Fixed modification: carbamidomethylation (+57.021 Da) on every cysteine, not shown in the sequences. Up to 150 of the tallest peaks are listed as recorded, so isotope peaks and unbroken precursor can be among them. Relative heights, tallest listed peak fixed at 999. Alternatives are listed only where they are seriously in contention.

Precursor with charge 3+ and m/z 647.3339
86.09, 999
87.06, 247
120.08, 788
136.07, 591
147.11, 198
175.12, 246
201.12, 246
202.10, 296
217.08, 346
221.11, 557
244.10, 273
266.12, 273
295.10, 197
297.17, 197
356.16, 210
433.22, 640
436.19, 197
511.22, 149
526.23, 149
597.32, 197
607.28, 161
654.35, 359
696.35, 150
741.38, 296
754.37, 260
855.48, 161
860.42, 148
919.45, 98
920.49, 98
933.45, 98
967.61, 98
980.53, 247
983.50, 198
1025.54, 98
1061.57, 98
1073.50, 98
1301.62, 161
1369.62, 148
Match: EAILNESISELSGYSSLK (prob. 90%)
PTMs: none; Elemental formula: C84H138N20O32; Calculated mass: 1938.9786 Da; Intensity explained: 25%; Protein match: Sugar fermentation stimulation protein A (sfsA, P0A824); Stretches of unproven order: E1-S9, E10-L11, Y14-L17
Peaks accounted for:
imm L/I 86.09
y(6) 654.35
y(7) 741.38
imm N 87.06
y(1) 147.11
y(9) 983.50
y(5) 597.32

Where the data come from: Taxonomy: Escherichia coli. Experimental condition: extract: phosphopeptide enrichment. The proteins underwent trypsin digestion. Source instrument: TripleTOF 5600.